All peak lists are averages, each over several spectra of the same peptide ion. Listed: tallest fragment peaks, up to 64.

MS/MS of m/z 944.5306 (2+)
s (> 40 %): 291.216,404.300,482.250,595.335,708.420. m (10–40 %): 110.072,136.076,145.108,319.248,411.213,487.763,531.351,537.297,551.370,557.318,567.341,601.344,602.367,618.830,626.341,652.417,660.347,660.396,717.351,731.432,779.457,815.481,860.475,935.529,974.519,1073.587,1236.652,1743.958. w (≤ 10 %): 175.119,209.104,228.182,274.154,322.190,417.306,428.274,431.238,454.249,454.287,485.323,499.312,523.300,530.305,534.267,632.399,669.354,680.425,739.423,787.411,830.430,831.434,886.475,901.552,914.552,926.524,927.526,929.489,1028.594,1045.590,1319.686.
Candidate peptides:
1. [iTRAQ4plex]-K[iTRAQ4plex]NEAENVYTFLK[iTRAQ4plex] (99%)
Modifications: an iTRAQ 4-plex tag on the N-terminus, an iTRAQ 4-plex tag on K1 and an iTRAQ 4-plex tag on K12 | Molecular formula: C78[13C]9H138N19[15N]3O24 | Calculated mass: 1887.0467 Da | Matched intensity: 50% | Order taken from the database: none
Peak identities: {"y1 +K[iTRAQ4plex]": 291.216, "y2 +L": 404.300, "y3 +F": 551.370, "y4 +T": 652.417, "y5 +Y": 815.481, "y6 +V": 914.552, "y7 +N": 1028.594, "b1 +[iTRAQ4plex]-K[iTRAQ4plex]": 417.306, "b2 +N": 531.351, "b3 +E": 660.396, "b4 +A": 731.432, "b5 +E": 860.475, "b6 +N": 974.519, "b6++": 487.763, "b7 +V": 1073.587, "b7++": 537.297, "b8 +Y": 1236.652, "b8++": 618.830, "b9++ +T": 669.354, "b9-H2O": 1319.686, "b9-H2O++": 660.347, "a3": 632.399, "a7": 1045.590, "precursor-H2O++": 935.529, "Imm-Y": 136.076, "whole tag": 145.108}

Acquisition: The sample is from Plasmodium falciparum. Fragmentation technique: HCD.